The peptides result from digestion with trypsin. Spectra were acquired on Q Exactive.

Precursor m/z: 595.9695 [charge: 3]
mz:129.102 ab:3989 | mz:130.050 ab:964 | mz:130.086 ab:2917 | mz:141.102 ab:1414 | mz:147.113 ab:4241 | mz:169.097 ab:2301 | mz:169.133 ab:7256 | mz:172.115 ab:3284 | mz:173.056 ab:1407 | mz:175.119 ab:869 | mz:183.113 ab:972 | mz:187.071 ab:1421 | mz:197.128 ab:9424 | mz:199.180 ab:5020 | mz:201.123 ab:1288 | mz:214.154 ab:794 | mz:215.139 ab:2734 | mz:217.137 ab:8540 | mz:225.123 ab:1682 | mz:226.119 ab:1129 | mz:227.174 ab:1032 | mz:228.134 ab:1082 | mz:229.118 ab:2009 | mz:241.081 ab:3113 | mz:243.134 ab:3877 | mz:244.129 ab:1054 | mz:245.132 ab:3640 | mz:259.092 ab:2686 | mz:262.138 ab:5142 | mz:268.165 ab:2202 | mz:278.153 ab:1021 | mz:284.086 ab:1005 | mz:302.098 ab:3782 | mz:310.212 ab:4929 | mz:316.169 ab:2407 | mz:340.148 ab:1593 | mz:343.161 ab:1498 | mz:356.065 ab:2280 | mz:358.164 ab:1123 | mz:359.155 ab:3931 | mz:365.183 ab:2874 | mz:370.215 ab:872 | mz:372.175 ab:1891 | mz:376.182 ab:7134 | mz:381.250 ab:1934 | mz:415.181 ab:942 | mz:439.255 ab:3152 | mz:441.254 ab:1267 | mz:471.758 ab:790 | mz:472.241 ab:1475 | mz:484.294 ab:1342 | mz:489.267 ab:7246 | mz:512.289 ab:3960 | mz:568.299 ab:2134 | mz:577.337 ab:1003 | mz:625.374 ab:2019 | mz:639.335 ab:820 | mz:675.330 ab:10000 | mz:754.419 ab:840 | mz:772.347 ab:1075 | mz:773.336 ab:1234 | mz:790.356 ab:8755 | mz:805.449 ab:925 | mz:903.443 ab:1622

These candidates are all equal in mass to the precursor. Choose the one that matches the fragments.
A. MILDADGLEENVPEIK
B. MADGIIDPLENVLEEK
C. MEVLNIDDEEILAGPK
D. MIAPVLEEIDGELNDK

Candidate D.

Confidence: 99%
Ion assignments: 147.11 y1+ +K, 262.14 y2+ +D, 376.18 y3+ +N, 489.27 y4+ +L, 675.33 y6+ +GE, 790.36 y7+ +D, 903.44 y8+ +I, 245.13 b2+ +MI, 316.17 b3+ +A, 512.29 b5+ +PV, 625.37 b6+ +L, 754.42 b7+ +E, 129.10 y1-H2O+, 130.09 y1-NH3+, 244.13 y2-H2O+, 359.16 y3-NH3+, 472.24 y4-NH3+, 772.35 y7-H2O+, 773.34 y7-NH3+, 217.14 a2+, 484.29 a5+, 141.10 int(AP-CO), 169.10 int(AP), 169.13 int(PV-CO), 173.06 int(DG), 187.07 int(GE), 197.13 int(PV), 201.12 int(ID-CO), 215.14 int(LE-CO), 225.12 int(LE-H2O), 228.13 int(LN), 229.12 int(ID), 241.08 int(EE-H2O), 243.13 int(LE), 259.09 int(EE), 268.17 int(APV), 284.09 int(DGE-H2O), 302.10 int(DGE), 310.21 int(PVL), 340.15 int(EID-H2O), 343.16 int(LND), 358.16 int(EID), 372.18 int(LEE), 381.25 int(IAPV), 415.18 int(EIDG), 439.26 int(PVLE), 568.30 int(PVLEE)